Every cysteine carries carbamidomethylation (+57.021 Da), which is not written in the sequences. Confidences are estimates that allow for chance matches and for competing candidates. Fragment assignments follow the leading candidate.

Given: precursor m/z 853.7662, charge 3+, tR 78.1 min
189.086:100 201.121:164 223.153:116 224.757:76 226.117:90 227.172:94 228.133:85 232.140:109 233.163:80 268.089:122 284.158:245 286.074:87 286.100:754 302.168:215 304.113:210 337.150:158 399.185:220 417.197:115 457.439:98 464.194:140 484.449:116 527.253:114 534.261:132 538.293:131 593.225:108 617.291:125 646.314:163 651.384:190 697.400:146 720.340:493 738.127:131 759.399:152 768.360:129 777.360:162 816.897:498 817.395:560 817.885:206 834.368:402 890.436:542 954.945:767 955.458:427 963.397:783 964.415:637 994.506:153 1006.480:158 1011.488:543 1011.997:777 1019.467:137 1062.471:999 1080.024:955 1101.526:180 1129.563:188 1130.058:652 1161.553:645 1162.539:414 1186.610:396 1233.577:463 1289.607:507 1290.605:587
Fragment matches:
464.194 y3 +CER
593.225 y4 +E
777.360 y6 +AL
890.436 y7 +I
1290.605 y10 +WVD
816.897 y12++ +WR
954.945 y14++ +FE
1011.488 y15++ +L
1080.024 y16++ +H
1129.563 y17++ +V
189.086 b2 +TS
302.168 b3 +I
538.293 b5 +VH
651.384 b6 +L
284.158 b3-H2O
817.395 y12++ iso1
1011.997 y15++ iso1
What it could be:
  TSIVHLFEWRWVDIALECER (almost certain, 99%)
Modifications: only the fixed ones; Elemental formula: C117H175N31O32S; Error: +1.1 ppm; Matched intensity: 37%; Bonds covered: 11 of 19; Observed mass: 2558.277 Da; Order taken from the database: T1-S2, F7-E8, W9-R10, W11-D13, A15-L16, C18-R20

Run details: The sample under study is from Homo sapiens. The sample was digested using trypsin. Fragmented using HCD.